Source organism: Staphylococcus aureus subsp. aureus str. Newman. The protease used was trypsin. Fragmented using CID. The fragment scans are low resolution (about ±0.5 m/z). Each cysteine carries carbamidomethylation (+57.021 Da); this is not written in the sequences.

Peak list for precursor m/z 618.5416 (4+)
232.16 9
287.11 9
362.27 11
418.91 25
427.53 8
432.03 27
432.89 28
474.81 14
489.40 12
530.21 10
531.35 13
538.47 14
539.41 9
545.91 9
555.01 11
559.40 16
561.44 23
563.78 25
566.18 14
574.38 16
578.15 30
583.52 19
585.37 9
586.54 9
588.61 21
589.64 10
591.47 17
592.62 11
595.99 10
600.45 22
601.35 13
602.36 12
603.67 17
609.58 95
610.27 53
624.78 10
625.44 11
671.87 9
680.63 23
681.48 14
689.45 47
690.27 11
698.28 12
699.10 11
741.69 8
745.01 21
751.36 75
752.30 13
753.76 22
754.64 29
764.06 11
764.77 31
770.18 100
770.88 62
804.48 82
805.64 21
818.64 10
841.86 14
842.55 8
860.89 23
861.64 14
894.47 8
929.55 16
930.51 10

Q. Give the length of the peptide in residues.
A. Peptide length = 21 residues.

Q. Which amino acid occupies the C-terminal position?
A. It is arginine (R).

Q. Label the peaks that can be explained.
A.
y_2: 232.16
y_10^2+: 624.78
y_11^2+: 689.45
y_13^2+: 804.48
y_14^2+: 860.89
y_15^2+: 929.55
y_20^3+: 770.18
b_7: 751.36
b_8^2+: 432.89
b_13^2+: 754.64
b_14^2+: 818.64
b_7 iso1: 752.30

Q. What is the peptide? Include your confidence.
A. {"YGGQHAHLTEEQRQQFEAEGR": "99%"}

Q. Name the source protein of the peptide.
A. Glutamate--tRNA ligase (gltX, A6QEI0), residues 131 to 151.